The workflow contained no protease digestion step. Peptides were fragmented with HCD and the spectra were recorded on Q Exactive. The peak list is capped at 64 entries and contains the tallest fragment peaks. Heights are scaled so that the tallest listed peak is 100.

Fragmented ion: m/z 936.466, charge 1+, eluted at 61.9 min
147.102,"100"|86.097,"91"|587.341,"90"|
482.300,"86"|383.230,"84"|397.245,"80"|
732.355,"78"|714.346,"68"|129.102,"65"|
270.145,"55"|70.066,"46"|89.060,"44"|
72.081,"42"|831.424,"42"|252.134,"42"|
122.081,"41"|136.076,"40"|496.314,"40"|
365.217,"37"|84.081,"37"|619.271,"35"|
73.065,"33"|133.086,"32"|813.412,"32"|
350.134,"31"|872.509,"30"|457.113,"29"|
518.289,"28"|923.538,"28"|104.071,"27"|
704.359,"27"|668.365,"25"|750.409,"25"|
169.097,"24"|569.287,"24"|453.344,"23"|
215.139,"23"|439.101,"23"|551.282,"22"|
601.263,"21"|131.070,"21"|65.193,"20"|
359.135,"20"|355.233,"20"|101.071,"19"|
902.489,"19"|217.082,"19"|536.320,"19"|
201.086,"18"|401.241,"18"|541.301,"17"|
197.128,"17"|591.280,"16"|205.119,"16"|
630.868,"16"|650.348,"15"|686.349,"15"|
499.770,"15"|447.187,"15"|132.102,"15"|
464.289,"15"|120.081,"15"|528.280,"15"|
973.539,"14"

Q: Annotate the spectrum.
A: y2 (205.119); y6 (587.341); y7 (750.409); b3 (350.134); b4 (447.187); b6 (619.271); b7 (732.355); b8 (831.424); y4-H2O (401.241); b6-H2O (601.263); b7-H2O (714.346); b8-H2O (813.412); a6 (591.280); a7 (704.359); internal PAT-H2O (252.134); internal PAT (270.145); internal PATL (383.230); internal PATLV (482.300); immonium P (70.066); immonium V (72.081); immonium L/I (86.097); immonium Y (136.076)

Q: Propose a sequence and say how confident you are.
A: {"GEYPATLVS": 0.99}

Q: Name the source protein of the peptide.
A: FMR1-interacting protein NUFIP2 (NUFIP2, Q7Z417), residues 538 to 546.